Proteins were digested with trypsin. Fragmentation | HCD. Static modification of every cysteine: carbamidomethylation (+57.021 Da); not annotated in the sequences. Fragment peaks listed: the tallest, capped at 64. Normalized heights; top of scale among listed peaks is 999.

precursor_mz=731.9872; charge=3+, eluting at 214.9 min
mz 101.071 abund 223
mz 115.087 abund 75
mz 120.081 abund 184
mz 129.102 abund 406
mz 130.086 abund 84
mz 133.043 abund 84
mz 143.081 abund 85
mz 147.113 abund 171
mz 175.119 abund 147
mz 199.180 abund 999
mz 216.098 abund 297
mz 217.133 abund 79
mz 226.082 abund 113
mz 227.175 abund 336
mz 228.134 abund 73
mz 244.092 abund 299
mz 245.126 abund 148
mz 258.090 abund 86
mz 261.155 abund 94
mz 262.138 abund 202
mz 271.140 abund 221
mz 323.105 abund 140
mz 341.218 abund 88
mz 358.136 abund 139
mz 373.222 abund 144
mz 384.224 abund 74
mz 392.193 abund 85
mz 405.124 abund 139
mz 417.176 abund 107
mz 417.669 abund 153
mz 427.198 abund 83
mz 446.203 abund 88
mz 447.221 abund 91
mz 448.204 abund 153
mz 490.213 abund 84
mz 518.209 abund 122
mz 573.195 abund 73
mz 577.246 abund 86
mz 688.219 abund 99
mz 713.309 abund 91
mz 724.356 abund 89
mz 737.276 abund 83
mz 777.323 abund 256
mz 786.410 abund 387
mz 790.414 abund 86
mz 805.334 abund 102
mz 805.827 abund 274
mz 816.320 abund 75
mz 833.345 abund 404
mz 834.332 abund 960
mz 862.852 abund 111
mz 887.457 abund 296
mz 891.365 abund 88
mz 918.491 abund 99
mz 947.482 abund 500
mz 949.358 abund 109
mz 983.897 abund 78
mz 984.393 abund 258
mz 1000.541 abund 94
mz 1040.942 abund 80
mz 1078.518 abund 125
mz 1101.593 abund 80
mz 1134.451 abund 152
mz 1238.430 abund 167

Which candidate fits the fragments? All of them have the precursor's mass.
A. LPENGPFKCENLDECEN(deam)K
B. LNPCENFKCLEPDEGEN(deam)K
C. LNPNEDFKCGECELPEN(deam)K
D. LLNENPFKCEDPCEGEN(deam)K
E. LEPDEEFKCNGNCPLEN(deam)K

Option D. Matched b and y ions by option: 3 for A, 7 for B, 5 for C, 15 for D and 4 for E.

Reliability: very high, 99%
Peaks accounted for: 120.081 = immonium F, 129.102 = y1-H2O, 130.086 = y1-NH3, 133.043 = immonium C(cam), 147.113 = y1, 199.180 = a2, 216.098 = int(NE-CO), 217.133 = int(PF-CO), 226.082 = int(NE-H2O), 227.175 = b2, 228.134 = int(LN), 244.092 = int(NE), 245.126 = int(PF), 258.090 = int(PC), 262.138 = y2, 341.218 = b3, 358.136 = int(NEN), 373.222 = int(PFK), 417.669 = y7^2+, 448.204 = y4, 573.195 = int(PCEGE), 577.246 = y5, 737.276 = y6, 777.323 = int(PFKCED), 805.827 = y13^2+, 816.320 = y7-H2O, 834.332 = y7, 862.852 = y14^2+, 949.358 = y8, 984.393 = y16^2+, 1040.942 = y17^2+, 1238.430 = y10